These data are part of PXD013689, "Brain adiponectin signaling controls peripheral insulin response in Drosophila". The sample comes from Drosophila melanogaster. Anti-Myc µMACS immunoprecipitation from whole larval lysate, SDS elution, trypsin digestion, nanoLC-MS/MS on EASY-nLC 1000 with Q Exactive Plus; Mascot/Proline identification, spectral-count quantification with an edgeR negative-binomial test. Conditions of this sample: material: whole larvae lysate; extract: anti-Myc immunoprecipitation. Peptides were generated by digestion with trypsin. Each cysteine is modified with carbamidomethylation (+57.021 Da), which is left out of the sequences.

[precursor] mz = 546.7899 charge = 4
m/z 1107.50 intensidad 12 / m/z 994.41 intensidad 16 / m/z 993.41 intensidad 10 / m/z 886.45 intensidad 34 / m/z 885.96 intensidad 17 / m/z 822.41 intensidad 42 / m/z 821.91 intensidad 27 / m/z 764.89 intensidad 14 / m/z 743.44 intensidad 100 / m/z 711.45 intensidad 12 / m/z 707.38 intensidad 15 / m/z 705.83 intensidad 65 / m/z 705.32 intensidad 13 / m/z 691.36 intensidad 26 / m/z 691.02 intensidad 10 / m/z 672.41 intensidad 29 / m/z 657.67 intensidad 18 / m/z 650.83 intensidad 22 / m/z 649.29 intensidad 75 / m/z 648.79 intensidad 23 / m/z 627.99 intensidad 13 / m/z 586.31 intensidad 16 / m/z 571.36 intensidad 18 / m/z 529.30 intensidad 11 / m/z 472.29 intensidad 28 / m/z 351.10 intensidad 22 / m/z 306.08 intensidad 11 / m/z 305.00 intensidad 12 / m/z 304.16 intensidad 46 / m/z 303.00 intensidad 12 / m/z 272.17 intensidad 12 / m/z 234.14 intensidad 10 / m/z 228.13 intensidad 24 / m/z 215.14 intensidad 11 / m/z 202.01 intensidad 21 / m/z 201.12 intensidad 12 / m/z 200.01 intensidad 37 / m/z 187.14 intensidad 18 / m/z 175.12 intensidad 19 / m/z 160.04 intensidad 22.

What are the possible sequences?
LTAQKNDLENQLRDIQER - secure

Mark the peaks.
304.16 -> y2; 822.41 -> y13(2+) 13C; 886.45 -> y14(2+) 13C; 821.91 -> y13(2+); 650.83 -> y10(2+); 175.12 -> y1; 187.14 -> a2; 885.96 -> y14(2+); 586.31 -> y9(2+); 707.38 -> y11(2+); 764.89 -> y12(2+); 215.14 -> b2; 691.02 -> y17(3+)

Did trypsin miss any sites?
It contains 2, located after K5 and R13.